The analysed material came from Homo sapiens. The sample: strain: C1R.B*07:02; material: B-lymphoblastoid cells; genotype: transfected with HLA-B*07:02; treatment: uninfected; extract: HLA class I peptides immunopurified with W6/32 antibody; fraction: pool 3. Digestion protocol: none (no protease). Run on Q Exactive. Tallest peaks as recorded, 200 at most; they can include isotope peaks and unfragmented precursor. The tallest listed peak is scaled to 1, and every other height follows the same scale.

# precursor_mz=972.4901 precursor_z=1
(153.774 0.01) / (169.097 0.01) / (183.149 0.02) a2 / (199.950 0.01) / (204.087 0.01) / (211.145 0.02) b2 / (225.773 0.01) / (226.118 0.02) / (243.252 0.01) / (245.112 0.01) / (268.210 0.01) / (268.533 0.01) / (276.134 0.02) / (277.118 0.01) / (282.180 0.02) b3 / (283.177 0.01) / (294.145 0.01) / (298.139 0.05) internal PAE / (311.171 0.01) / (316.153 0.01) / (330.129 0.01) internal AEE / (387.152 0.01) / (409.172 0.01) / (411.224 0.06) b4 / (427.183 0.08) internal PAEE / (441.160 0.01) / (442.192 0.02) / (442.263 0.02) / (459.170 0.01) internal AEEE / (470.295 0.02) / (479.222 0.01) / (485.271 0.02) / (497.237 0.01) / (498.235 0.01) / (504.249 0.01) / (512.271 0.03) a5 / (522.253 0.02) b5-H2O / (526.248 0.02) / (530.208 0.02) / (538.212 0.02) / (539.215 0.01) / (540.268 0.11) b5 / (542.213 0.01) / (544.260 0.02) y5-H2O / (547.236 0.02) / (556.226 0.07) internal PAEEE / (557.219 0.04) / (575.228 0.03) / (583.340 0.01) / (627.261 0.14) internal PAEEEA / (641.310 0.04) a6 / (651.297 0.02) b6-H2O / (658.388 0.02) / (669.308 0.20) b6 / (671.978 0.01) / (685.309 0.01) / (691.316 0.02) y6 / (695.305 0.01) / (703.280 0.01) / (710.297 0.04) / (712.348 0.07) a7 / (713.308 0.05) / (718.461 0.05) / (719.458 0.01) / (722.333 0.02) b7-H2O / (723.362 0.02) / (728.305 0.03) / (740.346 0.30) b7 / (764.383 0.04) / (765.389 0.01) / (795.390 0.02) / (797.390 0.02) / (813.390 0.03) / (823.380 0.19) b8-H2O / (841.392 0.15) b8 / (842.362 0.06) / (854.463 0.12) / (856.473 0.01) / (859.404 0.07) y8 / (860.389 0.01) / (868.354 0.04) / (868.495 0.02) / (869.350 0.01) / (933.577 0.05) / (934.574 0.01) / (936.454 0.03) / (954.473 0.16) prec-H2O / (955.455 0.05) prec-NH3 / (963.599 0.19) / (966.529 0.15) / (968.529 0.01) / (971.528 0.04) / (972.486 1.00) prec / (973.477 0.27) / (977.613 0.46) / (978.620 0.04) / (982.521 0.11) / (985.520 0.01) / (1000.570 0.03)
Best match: LPAEEEATL
Estimated probability: 99%
Chemical formula: C42H69N9O17; Mass error: +1.7 ppm; Matched intensity: 53%; Backbone bonds with an ion: 8 of 8; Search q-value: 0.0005; Organism: Homo sapiens; Neutral mass: 971.483 Da